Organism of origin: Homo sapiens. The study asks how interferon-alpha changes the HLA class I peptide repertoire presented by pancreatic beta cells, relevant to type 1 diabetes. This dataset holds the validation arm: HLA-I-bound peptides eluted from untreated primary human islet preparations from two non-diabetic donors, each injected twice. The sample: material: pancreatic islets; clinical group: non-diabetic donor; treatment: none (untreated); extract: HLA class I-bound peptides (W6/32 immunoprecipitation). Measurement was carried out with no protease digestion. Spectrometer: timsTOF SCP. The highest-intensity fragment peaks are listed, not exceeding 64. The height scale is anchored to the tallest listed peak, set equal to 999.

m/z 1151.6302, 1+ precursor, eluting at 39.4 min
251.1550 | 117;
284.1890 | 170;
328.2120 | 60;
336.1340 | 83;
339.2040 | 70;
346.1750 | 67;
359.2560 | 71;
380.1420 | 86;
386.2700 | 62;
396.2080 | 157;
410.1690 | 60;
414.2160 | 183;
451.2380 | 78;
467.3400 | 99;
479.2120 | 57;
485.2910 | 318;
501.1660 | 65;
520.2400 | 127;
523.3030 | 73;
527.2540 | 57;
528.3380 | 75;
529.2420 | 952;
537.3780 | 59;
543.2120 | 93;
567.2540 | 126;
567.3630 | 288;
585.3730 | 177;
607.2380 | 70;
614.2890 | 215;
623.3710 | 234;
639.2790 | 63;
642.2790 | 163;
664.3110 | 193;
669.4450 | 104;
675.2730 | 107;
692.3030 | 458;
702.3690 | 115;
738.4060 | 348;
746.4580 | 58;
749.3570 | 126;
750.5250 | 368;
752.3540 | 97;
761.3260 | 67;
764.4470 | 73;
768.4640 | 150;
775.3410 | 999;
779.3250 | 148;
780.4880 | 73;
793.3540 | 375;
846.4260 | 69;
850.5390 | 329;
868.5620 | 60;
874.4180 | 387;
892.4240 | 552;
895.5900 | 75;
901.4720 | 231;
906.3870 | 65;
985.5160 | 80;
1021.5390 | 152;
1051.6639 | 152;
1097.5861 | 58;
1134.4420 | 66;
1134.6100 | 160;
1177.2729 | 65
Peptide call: HLYDYTVKL
Confidence: 0.99
Other possibilities: none in contention
Modified residues: none | Formula: C55H82N12O15 | Bonds covered: 6 of 8 | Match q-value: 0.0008 | Organism: Homo sapiens | Neutral mass: 1150.623 Da | Residues the ladder does not order: H1-L2, K8-L9
Labelled peaks:
b6-H2O: 775.3410
b4: 529.2420
b7: 892.4240
b5: 692.3030
b7-H2O: 874.4180
b6: 793.3540
y6: 738.4060
y5: 623.3710
y7: 901.4720
a5: 664.3110
b3: 414.2160
b2: 251.1550
internal-YDYT: 543.2120
internal-DYT: 380.1420
internal-DYTV: 479.2120